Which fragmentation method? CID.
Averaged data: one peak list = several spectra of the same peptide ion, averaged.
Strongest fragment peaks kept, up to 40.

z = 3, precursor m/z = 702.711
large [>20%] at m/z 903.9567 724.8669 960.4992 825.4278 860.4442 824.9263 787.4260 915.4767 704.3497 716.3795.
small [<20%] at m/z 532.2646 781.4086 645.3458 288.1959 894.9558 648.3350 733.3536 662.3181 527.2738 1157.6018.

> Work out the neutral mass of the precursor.
In daltons, 2105.111, from (m/z − 1.00728) × 3.

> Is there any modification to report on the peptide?
No modifications to list.

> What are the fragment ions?
y_2 +IR 288.20, y_4 +ED 532.26, y_5 +I 645.35, y_6 +A 716.38, y_7 +A 787.43, y_8 +Q 915.48, y_10 +EI 1157.60, y_13++ +PGH 724.87, y_14++ +L 781.41, y_15++ +S 824.93, y_16++ +A 860.44, y_17++ +S 903.96, y_18++ +I 960.50, y_17-H2O++ 894.96, b_6-H2O 527.27, internal PGHEIQ 662.32, y_15++ M+1 825.43

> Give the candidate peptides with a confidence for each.
1) SVISASLPGHEIQAAIEDIR	very high, 99%

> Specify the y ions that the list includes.
y2, y4, y5, y6, y7, y8, y10, y13, y14, y15, y16, y17 and y18.